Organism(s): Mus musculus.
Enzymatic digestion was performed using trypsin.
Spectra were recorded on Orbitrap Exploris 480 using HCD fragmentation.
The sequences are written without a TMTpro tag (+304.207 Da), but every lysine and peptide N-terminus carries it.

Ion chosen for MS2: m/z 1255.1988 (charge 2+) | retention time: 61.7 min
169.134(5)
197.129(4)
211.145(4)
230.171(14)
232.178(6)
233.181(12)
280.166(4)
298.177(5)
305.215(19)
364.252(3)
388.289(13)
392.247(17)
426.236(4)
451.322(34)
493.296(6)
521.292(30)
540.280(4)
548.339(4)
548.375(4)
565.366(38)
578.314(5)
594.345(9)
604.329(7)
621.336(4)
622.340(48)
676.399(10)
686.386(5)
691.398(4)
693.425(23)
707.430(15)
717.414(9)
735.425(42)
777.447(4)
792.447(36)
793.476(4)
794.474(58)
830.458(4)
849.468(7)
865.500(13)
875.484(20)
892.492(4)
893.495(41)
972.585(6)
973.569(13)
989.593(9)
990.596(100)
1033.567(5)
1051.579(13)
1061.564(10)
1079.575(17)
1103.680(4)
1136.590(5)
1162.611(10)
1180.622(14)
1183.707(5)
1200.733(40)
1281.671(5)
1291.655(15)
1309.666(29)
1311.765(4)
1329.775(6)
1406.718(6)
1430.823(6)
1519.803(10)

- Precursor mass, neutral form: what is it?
  The neutral mass is 2508.383 Da, from (m/z − 1.00728) × 2.

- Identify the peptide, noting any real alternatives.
  SETLGTWTEPLPVTQNK 0.99

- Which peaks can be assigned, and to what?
  169.134 (internal PV-28), 197.129 (internal PV), 211.145 (internal PL), 280.166 (internal PVT-18), 298.177 (internal PVT), 305.215 (cleaved tag), 364.252 (a1), 392.247 (b1), 426.236 (internal PVTQ), 451.322 (y1), 493.296 (a2), 521.292 (b2), 540.280 (internal PVTQN), 548.339 (y2-17), 565.366 (y2), 594.345 (a3), 604.329 (b3-18), 622.340 (b3), 676.399 (y3-17), 693.425 (y3), 707.430 (a4), 717.414 (b4-18), 735.425 (b4), 777.447 (y4-17), 792.447 (b5), 794.474 (y4), 865.500 (a6), 875.484 (b6-18), 893.495 (b6), 972.585 (y6-18), 973.569 (y6-17), 990.596 (y6), 1051.579 (a7), 1061.564 (b7-18), 1079.575 (b7), 1103.680 (y7), 1162.611 (b8-18), 1180.622 (b8), 1183.707 (y8-17), 1200.733 (y8), 1281.671 (a9), 1291.655 (b9-18), 1309.666 (b9), 1311.765 (y9-18), 1329.775 (y9), 1406.718 (b10), 1430.823 (y10), 1519.803 (b11)

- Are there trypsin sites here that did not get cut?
  No, none.

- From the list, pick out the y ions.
  y1, y2, y3, y4, y6, y7, y8, y9 and y10.